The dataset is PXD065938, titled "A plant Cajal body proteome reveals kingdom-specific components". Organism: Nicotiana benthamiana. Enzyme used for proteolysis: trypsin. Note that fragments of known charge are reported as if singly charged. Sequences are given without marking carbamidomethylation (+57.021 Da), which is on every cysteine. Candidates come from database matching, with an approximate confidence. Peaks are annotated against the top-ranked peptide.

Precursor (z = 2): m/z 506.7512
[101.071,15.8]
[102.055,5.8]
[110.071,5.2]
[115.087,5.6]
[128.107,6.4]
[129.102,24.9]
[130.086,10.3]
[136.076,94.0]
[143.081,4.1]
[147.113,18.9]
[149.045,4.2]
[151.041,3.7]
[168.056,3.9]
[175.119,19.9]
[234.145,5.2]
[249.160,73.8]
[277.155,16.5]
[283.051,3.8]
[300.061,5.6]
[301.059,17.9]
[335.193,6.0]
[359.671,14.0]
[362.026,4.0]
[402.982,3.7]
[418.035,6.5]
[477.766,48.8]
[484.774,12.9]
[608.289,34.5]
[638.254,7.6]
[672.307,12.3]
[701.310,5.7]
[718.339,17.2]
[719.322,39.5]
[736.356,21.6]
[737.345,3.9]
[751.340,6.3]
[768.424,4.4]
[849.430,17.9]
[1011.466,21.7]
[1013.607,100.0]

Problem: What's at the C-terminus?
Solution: Residue: lysine (K).

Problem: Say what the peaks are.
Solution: 147.113 = y1 +K, 234.145 = y2 +S, 335.193 = y3 +T, 608.289 = y6 +TGD, 849.430 = y8 +LQ, 277.155 = b2 +YL, 129.102 = y1-H2O, 130.086 = y1-NH3, 718.339 = y7-H2O, 719.322 = y7-NH3, 359.671 = y7-H2O^2, 249.160 = a2, 101.071 = imm(Q), 136.076 = imm(Y)

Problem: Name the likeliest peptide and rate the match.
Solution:
  YLQTGDTSK (confidence 0.99)

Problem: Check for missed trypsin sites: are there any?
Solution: There are none.

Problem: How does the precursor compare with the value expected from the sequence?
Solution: The calculated m/z comes out at 506.7509, for an error of +0.5 ppm.

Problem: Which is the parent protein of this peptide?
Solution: Uncharacterized protein LOC104231139 isoform X1 (LOC104231139, A0A1U7X7C8, Nicotiana sylvestris), residues 352 to 360 (shared; other genes: 2).

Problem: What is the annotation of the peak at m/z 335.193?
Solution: It is y3 at m/z 335.193: the last 3 residues (TSK), charge 1+.